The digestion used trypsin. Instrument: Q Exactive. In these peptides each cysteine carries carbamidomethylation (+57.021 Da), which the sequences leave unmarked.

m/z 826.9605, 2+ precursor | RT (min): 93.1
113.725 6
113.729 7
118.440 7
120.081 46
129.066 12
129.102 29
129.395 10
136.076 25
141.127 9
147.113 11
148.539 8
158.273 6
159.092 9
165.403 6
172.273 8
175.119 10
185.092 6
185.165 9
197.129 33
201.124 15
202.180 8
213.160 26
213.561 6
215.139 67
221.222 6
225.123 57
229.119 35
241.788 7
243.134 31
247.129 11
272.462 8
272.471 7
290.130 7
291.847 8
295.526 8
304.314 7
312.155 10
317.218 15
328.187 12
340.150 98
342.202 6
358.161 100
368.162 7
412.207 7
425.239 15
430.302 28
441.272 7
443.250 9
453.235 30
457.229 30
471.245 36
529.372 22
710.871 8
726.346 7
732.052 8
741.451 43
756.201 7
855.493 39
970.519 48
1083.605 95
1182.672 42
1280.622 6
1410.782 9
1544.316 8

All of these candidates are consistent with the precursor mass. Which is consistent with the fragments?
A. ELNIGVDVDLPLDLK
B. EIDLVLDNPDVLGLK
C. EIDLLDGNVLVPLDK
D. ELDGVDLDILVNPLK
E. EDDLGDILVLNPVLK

B: EIDLVLDNPDVLGLK. b and y ions that find a matching peak: 3 for A, 13 for B, 6 for C, 4 for D and 1 for E.

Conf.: 99%
Assigned peaks: 129.102: y1-H2O | 147.113: y1 | 185.165: internal LV-CO | 201.124: internal ID-CO | 213.160: internal LV | 215.139: a2 | 225.123: b2-H2O | 229.119: internal ID | 243.134: b2 | 312.155: internal PDV | 317.218: y3 | 328.187: internal DLV | 340.150: b3-H2O | 342.202: internal IDL | 358.161: b3 | 425.239: internal PDVL | 430.302: y4 | 441.272: internal IDLV | 443.250: a4 | 453.235: b4-H2O | 471.245: b4 | 529.372: y5 | 741.451: y7 | 855.493: y8 | 970.519: y9 | 1083.605: y10 | 1182.672: y11 | 1410.782: y13